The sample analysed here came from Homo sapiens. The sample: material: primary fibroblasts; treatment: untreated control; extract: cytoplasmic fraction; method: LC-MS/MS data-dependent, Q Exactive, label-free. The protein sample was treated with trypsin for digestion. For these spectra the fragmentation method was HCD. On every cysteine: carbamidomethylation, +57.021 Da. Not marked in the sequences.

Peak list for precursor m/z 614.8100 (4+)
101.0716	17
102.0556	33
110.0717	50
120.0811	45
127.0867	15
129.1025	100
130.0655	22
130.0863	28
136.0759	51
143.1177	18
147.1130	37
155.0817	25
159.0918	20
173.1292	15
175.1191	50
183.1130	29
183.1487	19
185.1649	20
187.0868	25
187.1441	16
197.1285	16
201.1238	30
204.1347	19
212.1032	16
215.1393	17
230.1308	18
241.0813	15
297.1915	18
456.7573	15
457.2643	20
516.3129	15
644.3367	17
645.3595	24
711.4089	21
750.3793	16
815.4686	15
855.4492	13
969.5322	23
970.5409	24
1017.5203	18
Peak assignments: 147.1130 (y1); 204.1347 (y2); 516.3129 (y6); 645.3595 (y7); 815.4686 (y9); 456.7573 (y10++); 969.5322 (y11); 130.0863 (y1-NH3); 129.1025 (a2); 212.1032 (int. GPG); 101.0716 (Imm-Q); 102.0556 (Imm-E); 159.0918 (Imm-W); 970.5409 (y11 isotope)
Leading candidate: VGTECGN(deam)QKVRAWGPGLEGGVVGK (uncertain) or VGTECGNQ(deam)KVRAWGPGLEGGVVGK (outside chance) or VGTECGNQKVRAWGPGLEGGVVGK at M+1 (outside chance)
From protein: Filamin-A (FLNA, P21333)
Observed mass: 2455.211 Da